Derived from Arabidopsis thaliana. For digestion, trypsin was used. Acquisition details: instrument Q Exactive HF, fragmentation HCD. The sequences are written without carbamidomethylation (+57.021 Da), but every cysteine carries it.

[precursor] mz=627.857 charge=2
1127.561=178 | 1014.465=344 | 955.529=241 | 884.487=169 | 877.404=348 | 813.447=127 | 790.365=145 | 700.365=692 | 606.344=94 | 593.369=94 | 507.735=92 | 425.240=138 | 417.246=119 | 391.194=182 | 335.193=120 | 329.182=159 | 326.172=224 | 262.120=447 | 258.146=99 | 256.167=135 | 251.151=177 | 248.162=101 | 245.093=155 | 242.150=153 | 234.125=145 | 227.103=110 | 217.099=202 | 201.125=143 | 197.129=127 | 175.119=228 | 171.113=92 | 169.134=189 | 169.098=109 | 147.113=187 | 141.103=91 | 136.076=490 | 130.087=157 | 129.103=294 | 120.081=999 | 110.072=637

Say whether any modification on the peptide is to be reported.
No, none to report.

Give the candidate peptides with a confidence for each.
- ISVAAIPADELR (99%)

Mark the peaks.
175.119 → y1+
201.125 → b2+
417.246 → y3+
700.365 → y6+
813.447 → y7+
884.487 → y8+
955.529 → y9+